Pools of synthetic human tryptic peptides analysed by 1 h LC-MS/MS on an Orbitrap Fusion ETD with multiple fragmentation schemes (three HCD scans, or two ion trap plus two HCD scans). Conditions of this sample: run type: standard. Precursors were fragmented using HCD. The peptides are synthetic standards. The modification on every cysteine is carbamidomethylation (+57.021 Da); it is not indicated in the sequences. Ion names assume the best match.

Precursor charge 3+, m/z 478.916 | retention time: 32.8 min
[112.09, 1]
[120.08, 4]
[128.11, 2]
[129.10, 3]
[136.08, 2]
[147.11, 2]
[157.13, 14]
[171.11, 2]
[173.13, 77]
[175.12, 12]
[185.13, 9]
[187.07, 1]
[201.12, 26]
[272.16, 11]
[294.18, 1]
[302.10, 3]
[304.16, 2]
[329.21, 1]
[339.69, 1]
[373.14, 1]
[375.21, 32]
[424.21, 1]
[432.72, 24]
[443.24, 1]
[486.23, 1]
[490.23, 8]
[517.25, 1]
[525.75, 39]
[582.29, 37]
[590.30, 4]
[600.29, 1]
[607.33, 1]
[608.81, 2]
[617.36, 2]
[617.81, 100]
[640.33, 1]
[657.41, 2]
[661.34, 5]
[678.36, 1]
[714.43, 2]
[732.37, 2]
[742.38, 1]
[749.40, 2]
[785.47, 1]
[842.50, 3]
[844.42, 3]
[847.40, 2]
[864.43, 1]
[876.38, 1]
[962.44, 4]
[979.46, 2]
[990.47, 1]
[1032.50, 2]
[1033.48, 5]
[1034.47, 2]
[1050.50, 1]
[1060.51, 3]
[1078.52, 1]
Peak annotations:
175.12: y1 +R
304.16: y2 +E
607.33: y4 +FR
678.36: y5 +A
339.69: y5^2
749.40: y6 +A
375.21: y6^2
864.43: y7 +D
432.72: y7^2
979.46: y8 +D
490.23: y8^2
1050.50: y9 +A
525.75: y9^2
582.29: y10^2 +L
617.81: y11^2 +A
201.12: b2 +SL
272.16: b3 +A
443.24: y3-NH3
590.30: y4-NH3
661.34: y5-NH3
732.37: y6-NH3
847.40: y7-NH3
424.21: y7-NH3^2
962.44: y8-NH3
1033.48: y9-NH3
608.81: y11-H2O^2
173.13: a2
157.13: internal LA-CO
185.13: internal LA
187.07: internal AD
302.10: internal ADD
373.14: internal ADDA
112.09: imm. R-NH3
120.08: imm. F
Ranking:
  SLALADDAAFRER - very strong, 99%
Mods: none | Molecular formula: C61H99N19O21 | Calculated monoisotopic mass: 1433.7263 Da | Share of listed intensity explained: 91% | Bond coverage: 10 of 12 | Observed mass: 1433.726 Da | Residues the ladder does not order: S1-L2, F10-R11